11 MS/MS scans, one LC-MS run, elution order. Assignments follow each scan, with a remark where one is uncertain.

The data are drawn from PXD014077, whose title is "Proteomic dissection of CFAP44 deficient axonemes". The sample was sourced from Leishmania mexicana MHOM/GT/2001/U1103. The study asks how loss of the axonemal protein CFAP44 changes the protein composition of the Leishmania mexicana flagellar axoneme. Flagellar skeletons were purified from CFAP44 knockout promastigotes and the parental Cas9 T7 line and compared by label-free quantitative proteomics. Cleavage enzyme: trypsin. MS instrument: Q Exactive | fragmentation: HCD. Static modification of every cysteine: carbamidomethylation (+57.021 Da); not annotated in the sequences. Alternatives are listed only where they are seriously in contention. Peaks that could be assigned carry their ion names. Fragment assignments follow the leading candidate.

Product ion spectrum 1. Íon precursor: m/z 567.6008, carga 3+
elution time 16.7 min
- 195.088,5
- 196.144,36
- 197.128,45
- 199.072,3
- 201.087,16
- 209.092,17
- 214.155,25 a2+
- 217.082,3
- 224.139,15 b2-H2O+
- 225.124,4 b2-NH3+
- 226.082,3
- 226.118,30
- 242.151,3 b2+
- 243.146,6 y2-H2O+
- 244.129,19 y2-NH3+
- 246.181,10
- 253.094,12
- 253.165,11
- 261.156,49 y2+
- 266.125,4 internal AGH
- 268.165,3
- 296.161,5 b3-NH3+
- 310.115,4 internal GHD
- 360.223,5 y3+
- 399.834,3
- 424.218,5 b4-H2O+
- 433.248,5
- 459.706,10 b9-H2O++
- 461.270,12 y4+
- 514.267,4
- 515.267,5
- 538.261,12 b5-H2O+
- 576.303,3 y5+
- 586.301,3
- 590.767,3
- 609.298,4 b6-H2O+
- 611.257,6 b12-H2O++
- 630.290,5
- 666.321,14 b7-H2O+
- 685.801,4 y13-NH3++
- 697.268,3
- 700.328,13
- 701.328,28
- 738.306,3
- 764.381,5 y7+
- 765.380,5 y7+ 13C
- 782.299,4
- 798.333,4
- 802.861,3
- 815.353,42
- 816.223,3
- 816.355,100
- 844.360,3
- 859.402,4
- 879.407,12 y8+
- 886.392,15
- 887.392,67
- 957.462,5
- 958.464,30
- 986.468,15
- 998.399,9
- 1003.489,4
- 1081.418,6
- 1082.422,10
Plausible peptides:
1) QLAENAGHDSTDTVNK via the M+1 peak (0.90)
PTMs: none
Monoisotopic mass: 1698.7809 Da

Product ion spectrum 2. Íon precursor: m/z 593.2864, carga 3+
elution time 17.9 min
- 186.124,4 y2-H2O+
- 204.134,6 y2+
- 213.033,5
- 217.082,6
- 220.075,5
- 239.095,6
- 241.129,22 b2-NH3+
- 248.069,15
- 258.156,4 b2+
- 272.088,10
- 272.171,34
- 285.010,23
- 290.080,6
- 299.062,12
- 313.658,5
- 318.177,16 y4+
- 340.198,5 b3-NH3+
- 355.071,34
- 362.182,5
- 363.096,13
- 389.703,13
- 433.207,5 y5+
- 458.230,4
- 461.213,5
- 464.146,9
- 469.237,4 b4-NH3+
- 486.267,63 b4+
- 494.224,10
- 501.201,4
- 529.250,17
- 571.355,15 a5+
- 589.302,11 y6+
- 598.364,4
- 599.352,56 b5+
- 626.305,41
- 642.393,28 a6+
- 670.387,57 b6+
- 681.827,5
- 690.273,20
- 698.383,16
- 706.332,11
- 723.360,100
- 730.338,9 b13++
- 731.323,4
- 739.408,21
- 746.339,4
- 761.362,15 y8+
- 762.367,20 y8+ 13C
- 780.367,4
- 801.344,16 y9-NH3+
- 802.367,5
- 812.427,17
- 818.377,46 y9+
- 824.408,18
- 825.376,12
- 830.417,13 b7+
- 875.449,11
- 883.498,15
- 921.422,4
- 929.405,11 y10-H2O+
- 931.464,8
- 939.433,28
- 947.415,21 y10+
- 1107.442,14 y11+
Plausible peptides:
1) TRVELACEGGDRDGGGK via the M+1 peak (0.99)
PTMs: only the fixed ones
Monoisotopic mass: 1775.8221 Da

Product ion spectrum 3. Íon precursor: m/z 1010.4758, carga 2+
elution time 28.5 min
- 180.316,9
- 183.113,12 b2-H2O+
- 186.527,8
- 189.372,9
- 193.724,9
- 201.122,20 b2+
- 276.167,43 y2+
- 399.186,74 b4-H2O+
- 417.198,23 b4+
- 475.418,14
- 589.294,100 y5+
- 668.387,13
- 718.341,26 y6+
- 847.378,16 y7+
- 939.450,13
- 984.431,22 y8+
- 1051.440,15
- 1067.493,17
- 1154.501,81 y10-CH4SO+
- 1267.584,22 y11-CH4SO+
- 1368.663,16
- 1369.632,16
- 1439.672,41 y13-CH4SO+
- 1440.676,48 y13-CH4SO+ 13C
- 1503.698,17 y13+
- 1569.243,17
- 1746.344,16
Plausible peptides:
1) VTESVATISM[Oxidation]HEEPSETR via the M+1 peak (0.90)
PTMs: oxidation on M10
Monoisotopic mass: 2017.9262 Da

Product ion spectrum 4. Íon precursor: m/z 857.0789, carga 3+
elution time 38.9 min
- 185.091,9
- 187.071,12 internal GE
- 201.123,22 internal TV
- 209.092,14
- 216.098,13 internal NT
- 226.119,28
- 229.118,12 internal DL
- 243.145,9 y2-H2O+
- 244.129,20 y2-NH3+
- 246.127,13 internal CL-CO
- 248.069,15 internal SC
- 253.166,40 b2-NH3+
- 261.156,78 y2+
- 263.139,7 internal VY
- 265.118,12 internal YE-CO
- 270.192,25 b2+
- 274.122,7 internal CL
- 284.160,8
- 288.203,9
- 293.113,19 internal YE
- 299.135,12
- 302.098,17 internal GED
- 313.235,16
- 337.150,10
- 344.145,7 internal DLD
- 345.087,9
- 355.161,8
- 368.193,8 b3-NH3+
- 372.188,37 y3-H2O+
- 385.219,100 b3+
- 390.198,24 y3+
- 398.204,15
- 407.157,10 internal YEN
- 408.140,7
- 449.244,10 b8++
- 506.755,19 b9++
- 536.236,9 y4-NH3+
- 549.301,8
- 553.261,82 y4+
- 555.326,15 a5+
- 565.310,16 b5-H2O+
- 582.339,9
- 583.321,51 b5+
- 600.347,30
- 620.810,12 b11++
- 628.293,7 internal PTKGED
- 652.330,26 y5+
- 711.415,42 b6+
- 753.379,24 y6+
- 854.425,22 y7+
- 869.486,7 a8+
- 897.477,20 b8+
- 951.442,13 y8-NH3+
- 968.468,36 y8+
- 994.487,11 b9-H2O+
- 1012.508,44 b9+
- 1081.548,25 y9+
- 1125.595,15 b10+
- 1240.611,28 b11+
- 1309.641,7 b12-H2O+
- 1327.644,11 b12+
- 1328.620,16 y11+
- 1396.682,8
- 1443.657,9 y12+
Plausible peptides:
1) LRDPTKGEDLDSCLNTTVYENK via the M+1 peak (0.99)
PTMs: only the fixed ones
Monoisotopic mass: 2567.2173 Da

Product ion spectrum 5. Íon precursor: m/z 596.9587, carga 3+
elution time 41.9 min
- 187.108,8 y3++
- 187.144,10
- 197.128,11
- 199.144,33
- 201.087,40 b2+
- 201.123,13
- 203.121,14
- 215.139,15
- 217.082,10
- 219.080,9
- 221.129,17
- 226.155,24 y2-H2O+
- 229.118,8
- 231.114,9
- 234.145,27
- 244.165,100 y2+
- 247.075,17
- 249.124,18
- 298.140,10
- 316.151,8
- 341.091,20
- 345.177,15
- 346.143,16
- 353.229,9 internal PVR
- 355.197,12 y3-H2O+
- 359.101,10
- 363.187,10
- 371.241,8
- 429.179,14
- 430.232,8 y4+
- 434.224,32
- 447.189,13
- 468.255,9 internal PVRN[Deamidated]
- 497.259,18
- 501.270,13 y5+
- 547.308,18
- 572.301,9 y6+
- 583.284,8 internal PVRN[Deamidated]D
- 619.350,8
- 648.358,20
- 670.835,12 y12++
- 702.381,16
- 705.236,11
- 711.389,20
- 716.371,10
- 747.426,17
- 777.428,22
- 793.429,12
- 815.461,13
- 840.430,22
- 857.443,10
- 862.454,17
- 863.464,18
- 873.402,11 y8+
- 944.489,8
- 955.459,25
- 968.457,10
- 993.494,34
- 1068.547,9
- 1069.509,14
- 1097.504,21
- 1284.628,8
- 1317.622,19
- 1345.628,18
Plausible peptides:
1) AEFTPVRN[Deamidated]DWAAGEPK (0.80)
2) AEFTPVR[Deamidated]NDWAAGEPK (0.15)
Localization is not certain.

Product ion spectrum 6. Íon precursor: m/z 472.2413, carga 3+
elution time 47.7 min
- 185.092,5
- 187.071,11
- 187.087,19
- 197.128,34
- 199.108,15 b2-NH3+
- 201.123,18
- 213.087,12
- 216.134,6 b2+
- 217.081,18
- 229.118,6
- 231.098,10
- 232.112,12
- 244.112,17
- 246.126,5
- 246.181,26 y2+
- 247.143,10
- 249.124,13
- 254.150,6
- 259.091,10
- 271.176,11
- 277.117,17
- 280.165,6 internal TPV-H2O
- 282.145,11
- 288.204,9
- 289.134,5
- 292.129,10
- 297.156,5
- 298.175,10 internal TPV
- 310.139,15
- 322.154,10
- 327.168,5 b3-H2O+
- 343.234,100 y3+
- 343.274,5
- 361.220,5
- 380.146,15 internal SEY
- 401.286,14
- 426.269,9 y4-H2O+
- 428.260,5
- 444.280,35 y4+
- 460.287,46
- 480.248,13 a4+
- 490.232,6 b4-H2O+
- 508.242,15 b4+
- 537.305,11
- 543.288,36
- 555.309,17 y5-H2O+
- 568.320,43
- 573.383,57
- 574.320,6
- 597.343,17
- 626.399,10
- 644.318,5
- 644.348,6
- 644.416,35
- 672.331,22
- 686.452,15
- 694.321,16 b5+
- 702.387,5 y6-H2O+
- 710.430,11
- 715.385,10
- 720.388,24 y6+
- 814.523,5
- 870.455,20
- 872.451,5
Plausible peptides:
1) KSEYWFETPVK via the M+1 peak (0.99)
PTMs: none
Monoisotopic mass: 1412.6976 Da

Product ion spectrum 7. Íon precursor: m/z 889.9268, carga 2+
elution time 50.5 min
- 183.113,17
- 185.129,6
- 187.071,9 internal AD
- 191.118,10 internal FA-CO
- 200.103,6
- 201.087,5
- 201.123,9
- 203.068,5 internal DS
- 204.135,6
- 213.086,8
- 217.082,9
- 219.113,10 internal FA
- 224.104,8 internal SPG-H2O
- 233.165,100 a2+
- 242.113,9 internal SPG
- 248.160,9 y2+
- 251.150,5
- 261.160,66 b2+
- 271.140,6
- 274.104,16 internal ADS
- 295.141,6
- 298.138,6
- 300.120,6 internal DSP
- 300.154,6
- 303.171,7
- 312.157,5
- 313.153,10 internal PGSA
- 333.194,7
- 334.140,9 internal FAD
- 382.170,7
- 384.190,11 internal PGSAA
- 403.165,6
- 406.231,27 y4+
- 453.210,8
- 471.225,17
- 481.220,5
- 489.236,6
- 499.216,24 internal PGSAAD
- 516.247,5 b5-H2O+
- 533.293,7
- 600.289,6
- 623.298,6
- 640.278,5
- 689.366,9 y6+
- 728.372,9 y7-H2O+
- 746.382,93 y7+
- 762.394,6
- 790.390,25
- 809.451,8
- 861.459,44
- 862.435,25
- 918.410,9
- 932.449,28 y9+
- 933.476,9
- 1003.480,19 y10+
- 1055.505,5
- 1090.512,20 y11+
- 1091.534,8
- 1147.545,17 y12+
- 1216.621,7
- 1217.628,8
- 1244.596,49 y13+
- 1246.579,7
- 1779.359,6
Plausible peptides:
1) LFADSPGSAADGPWSATK via the M+1 peak (0.99)
PTMs: none
Monoisotopic mass: 1776.8319 Da

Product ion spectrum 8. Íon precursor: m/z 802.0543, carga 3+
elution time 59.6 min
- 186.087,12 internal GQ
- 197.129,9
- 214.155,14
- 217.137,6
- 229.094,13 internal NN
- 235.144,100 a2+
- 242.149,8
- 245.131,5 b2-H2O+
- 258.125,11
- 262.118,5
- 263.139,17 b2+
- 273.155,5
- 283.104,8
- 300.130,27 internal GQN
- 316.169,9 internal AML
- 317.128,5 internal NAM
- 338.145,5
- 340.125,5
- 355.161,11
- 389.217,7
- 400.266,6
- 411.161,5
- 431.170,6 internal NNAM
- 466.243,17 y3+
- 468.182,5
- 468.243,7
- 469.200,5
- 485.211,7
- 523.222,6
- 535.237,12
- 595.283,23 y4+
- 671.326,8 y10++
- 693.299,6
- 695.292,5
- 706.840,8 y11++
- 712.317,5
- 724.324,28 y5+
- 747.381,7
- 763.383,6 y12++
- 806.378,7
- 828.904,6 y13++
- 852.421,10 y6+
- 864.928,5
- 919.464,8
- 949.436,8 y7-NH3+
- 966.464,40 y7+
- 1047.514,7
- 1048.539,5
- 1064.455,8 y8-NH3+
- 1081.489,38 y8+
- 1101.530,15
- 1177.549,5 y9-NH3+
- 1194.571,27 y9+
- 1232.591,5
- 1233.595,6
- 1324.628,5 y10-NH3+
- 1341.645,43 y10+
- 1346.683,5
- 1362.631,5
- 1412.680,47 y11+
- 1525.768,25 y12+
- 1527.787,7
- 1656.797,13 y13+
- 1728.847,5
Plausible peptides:
1) YVGQNNAMLAFLDNKEEYQR via the M+1 peak (0.95)
PTMs: none
Monoisotopic mass: 2402.1325 Da

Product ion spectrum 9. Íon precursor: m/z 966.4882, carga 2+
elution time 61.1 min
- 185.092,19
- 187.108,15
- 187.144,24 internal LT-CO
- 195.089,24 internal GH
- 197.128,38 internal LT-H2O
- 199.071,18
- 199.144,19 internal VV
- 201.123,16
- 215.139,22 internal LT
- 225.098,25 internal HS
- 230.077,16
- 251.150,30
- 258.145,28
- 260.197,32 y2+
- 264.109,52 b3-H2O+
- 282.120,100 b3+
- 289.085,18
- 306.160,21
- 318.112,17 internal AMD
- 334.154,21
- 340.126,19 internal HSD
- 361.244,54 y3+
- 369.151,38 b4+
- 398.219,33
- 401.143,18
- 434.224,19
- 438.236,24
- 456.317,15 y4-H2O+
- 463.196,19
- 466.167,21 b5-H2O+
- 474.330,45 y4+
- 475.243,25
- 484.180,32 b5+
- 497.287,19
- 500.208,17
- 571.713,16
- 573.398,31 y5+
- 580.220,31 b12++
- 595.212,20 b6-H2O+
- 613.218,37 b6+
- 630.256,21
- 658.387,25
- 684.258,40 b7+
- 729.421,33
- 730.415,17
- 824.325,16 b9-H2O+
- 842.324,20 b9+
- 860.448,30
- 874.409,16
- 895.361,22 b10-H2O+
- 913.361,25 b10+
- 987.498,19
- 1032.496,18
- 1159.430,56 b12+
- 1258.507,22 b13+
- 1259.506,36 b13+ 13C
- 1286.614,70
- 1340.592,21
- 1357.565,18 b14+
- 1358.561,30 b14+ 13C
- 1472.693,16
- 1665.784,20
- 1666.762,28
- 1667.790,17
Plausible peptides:
1) SGHSDEAGTAMDVVVLTLK via the M+2 peak (0.99)
PTMs: none
Monoisotopic mass: 1928.9513 Da

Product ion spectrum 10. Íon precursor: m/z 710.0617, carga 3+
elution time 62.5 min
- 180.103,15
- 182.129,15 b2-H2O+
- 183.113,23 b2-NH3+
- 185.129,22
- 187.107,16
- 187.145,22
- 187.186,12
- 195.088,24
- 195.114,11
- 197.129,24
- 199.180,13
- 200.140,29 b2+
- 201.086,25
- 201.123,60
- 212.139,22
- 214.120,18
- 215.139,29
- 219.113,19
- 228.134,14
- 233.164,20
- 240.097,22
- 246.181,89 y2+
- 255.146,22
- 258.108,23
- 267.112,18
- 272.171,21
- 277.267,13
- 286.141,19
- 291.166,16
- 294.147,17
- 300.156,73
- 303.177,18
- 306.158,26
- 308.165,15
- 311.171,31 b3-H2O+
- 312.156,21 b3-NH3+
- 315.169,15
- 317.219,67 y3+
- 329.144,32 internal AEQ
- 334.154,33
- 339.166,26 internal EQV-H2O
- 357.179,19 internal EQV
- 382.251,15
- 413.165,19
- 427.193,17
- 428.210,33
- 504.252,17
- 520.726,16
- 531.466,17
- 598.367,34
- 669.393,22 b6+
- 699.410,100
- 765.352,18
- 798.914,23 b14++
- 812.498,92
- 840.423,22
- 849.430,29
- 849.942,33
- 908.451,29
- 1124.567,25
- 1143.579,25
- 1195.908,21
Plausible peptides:
1) KAEQVLAEIREAEETIAVK via the M+1 peak (0.75)

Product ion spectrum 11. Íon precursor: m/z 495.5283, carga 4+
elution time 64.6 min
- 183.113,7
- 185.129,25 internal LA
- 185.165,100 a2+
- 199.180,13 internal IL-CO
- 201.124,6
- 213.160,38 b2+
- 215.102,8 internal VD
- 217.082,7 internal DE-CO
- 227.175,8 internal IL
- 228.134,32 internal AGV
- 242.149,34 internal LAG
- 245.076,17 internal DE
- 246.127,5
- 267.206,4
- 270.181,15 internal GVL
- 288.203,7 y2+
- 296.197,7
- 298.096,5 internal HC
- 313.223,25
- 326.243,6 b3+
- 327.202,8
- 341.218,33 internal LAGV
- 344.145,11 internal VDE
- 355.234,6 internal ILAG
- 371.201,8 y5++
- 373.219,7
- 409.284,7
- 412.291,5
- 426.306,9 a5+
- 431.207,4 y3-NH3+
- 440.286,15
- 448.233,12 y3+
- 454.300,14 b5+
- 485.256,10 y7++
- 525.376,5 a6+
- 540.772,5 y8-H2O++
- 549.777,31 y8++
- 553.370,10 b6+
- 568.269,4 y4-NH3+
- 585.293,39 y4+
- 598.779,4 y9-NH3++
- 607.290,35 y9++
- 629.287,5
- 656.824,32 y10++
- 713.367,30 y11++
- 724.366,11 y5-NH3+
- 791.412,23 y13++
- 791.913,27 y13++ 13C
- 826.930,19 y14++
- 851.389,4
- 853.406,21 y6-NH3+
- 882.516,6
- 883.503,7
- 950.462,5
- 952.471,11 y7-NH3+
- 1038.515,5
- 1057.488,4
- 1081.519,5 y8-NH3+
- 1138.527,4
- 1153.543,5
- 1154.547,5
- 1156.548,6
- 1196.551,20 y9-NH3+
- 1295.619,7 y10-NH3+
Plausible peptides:
1) VILAGVLVDEVERHCLR via the M+1 peak (0.99)
PTMs: only the fixed ones
Monoisotopic mass: 1977.0830 Da